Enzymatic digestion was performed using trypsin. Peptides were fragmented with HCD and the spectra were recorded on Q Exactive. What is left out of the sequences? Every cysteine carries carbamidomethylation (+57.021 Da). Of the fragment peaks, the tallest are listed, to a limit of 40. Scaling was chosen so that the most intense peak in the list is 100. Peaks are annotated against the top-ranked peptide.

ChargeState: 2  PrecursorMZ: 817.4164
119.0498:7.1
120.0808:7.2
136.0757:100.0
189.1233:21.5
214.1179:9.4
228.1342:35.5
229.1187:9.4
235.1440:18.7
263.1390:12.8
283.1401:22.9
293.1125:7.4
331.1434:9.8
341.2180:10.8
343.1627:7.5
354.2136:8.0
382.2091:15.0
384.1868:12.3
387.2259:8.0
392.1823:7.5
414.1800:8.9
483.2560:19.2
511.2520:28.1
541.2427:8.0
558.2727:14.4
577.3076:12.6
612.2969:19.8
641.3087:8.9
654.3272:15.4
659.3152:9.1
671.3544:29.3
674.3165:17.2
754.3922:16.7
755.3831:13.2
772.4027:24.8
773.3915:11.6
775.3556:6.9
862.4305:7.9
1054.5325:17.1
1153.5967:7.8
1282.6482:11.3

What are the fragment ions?
136.0757 [imm. Y], 189.1233 [y2], 214.1179 [internal-NV], 228.1342 [b2], 229.1187 [internal-VE], 235.1440 [internal-YV-CO], 263.1390 [internal-YV], 283.1401 [internal-PAN], 293.1125 [internal-EY], 331.1434 [internal-ICG], 341.2180 [b3], 343.1627 [internal-NVE], 382.2091 [internal-PANV], 384.1868 [internal-TPAN], 392.1823 [internal-VEY], 511.2520 [internal-PANVE], 541.2427 [b5-NH3], 558.2727 [b5], 654.3272 [b6-NH3], 671.3544 [b6], 674.3165 [internal-PANVEY], 754.3922 [b7-H2O], 772.4027 [b7], 862.4305 [y8], 1054.5325 [b10], 1153.5967 [b11], 1282.6482 [b12]

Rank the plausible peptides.
  INICGLTPANVEYVA, 0.99

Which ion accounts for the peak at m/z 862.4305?
Peak at m/z 862.4305, assigned y8: the last 8 residues (PANVEYVA), charge 1+.

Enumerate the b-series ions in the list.
b2, b3, b5, b6, b7, b10, b11 and b12.

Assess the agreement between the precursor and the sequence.
The expected m/z is 817.4163, making the error +0.1 ppm.

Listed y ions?
y2 and y8.